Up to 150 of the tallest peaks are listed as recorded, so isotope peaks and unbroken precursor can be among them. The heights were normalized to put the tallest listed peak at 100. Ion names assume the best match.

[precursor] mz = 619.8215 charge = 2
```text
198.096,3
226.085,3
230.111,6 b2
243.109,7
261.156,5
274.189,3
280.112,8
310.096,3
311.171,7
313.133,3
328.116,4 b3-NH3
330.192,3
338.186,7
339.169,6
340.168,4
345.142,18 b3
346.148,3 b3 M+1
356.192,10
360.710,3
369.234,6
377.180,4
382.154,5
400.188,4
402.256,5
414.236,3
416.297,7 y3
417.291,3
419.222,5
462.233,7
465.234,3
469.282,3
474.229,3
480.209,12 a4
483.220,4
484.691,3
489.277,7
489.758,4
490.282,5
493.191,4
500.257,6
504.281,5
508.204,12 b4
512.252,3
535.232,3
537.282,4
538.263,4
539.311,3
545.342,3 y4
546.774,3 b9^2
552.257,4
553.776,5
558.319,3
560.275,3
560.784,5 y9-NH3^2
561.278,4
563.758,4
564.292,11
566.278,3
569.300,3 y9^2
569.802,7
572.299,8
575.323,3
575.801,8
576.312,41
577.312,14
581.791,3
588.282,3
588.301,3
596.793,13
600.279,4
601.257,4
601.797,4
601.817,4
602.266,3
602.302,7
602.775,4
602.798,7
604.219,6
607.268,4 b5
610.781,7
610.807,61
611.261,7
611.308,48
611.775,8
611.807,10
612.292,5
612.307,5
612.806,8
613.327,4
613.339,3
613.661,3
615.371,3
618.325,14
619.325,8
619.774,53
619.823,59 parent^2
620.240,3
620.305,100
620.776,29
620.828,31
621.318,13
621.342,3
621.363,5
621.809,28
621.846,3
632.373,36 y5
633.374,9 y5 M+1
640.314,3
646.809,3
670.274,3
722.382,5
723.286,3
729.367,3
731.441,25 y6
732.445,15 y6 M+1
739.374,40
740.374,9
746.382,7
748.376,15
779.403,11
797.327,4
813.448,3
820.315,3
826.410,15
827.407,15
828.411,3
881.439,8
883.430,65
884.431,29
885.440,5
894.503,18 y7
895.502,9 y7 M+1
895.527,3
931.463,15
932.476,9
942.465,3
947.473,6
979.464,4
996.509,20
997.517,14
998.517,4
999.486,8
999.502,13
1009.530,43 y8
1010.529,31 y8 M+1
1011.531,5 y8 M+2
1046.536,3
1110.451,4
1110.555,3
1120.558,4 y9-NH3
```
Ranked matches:
#1 TQDYVSEIRK	99%
Molecular formula: C53H87N15O19; Mass error: -1.5 ppm; Bond coverage: 8 of 9; Order not shown by the fragments: I8-R9

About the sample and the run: Organism: Adineta vaga. Experimental condition: material: whole animal soluble protein extract. Peptides were generated by digestion with trypsin. The data come from timsTOF Pro.